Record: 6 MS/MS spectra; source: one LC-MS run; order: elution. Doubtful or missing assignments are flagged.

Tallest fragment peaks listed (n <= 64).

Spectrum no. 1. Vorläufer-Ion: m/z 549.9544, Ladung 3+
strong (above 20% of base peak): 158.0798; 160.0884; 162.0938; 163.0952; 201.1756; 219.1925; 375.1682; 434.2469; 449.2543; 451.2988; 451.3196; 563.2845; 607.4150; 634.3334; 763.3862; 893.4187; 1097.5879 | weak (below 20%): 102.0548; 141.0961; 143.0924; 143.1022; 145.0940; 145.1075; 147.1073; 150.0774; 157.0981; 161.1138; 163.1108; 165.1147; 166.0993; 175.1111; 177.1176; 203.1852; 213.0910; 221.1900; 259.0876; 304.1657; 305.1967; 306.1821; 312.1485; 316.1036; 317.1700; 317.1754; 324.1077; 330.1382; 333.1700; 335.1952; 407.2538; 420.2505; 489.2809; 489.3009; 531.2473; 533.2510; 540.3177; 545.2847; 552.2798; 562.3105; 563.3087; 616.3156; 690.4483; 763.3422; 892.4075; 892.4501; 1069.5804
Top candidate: not identified

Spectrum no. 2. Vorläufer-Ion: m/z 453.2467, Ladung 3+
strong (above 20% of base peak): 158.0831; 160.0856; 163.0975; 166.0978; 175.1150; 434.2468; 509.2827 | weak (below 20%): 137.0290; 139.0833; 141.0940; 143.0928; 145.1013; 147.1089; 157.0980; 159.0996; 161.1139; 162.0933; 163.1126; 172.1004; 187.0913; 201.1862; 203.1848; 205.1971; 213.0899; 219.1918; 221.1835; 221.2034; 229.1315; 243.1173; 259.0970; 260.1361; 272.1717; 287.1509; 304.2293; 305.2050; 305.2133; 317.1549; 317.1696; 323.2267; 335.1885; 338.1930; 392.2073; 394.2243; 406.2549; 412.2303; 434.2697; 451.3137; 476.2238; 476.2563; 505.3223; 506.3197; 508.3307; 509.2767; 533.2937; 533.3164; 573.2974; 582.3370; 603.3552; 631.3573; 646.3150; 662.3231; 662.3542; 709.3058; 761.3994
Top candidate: none found

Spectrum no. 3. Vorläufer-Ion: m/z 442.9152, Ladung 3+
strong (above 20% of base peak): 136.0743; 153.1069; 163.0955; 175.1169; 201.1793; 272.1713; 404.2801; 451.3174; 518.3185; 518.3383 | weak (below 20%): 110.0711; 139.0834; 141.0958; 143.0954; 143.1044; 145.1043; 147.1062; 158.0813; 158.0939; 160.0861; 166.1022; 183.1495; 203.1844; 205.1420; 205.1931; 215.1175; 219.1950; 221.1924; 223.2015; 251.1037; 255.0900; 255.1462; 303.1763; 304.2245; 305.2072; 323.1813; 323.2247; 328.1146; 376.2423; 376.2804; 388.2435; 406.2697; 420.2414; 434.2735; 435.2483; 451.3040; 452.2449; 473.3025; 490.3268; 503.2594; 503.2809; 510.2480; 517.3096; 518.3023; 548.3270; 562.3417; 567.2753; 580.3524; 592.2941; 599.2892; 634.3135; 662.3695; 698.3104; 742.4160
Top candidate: [+304.2054]-VNPIPDDPR
Match confidence: tentative, 45%
What each peak is: 158.0939 is y1-NH3 | 175.1169 is y1 | 255.1462 is y2-NH3 | 272.1713 is y2 | 328.1146 is int PDD | 376.2804 is a1 | 404.2801 is b1 | 490.3268 is a2 | 518.3185 is b2 | 599.2892 is y5

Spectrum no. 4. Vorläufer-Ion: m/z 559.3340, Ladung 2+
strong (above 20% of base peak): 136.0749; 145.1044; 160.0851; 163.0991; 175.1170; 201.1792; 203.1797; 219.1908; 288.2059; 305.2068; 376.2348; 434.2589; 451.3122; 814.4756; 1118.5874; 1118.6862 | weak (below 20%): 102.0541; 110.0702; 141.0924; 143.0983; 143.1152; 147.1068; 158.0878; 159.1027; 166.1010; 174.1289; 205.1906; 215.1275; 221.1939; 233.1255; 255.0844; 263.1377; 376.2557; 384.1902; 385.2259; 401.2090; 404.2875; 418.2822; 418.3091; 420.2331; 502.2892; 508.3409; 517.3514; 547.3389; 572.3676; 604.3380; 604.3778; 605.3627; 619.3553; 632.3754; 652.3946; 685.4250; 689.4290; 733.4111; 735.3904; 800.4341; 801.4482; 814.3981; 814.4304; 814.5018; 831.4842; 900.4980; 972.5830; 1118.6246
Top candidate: none found

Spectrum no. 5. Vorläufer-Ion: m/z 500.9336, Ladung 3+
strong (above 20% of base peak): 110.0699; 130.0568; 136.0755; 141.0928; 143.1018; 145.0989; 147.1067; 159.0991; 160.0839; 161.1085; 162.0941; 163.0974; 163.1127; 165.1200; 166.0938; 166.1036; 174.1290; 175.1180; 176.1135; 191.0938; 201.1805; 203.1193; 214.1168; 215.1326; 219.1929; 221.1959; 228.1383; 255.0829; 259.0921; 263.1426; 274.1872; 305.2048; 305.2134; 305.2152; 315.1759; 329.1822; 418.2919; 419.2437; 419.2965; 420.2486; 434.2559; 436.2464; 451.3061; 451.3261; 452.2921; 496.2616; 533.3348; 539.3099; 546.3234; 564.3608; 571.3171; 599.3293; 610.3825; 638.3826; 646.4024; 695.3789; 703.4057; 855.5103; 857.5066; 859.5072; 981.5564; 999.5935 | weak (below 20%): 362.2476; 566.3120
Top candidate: no reliable match

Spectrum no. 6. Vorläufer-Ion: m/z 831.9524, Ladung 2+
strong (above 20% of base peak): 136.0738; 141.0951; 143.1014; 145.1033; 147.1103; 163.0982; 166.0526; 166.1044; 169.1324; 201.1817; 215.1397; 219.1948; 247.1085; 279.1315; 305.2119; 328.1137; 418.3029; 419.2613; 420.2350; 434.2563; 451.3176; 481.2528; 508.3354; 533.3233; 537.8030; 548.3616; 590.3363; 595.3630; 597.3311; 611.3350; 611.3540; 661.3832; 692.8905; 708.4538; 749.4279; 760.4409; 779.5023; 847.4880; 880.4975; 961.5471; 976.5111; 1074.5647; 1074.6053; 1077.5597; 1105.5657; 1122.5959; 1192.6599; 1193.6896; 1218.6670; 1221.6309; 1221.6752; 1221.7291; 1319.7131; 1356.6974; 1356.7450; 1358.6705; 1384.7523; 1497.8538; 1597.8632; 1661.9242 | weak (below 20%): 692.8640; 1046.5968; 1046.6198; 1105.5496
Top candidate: unknown

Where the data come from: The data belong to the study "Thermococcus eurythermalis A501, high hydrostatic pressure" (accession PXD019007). The origin of the sample is Thermococcus eurythermalis. Experimental condition: strain: A501; material: cells; medium: Thermococcales rich medium; genome: CP008887-CP008888. Digestion was done with trypsin. Which instrument? TripleTOF 5600.